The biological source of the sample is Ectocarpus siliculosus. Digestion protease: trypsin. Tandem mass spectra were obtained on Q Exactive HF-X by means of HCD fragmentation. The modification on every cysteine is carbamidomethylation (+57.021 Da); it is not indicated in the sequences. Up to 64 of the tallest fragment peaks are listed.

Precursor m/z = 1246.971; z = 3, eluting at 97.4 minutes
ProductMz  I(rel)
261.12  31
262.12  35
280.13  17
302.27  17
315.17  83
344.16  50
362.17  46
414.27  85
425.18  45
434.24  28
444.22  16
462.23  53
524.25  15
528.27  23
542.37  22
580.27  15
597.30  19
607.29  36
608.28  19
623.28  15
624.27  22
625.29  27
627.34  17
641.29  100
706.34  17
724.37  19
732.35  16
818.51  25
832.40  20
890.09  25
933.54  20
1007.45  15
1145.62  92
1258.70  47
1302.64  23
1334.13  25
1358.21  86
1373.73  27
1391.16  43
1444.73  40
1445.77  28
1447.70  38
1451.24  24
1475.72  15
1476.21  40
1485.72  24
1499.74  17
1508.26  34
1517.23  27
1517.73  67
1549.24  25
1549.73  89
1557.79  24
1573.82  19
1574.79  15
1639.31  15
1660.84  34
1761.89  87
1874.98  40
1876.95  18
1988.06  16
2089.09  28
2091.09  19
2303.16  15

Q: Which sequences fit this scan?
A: TVNFYVNGEPTLTDVTLITSEADLPDDLYKPGLK
Probability: 99%

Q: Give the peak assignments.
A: 262.12 [int NF] | 315.17 [b3] | 414.27 [y4] | 425.18 [int NFY] | 434.24 [a4] | 444.22 [b4-H2O] | 462.23 [b4] | 524.25 [int VNFY] | 528.27 [int PTLTD] | 542.37 [y5] | 597.30 [a5] | 607.29 [b5-H2O] | 608.28 [b5-NH3] | 625.29 [b5] | 627.34 [int PTLTDV] | 706.34 [b6-H2O] | 724.37 [b6] | 732.35 [int PDDLYK] | 818.51 [y7] | 933.54 [y8] | 1007.45 [b9-NH3] | 1145.62 [y10] | 1258.70 [y11] | 1358.21 [y25 2+] | 1373.73 [y12] | 1451.24 [y27 2+] | 1499.74 [y28-NH3 2+] | 1508.26 [y28 2+] | 1557.79 [y29 2+] | 1573.82 [y14] | 1639.31 [y30 2+] | 1660.84 [y15] | 1761.89 [y16] | 1874.98 [y17] | 1988.06 [y18] | 2089.09 [y19] | 2303.16 [y21]

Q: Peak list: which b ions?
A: b3, b4, b5 and b6.

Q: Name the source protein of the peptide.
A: Mannitol 1-phosphate dehydrogenase (MPDH1, D7FMJ8), residues 187 to 220.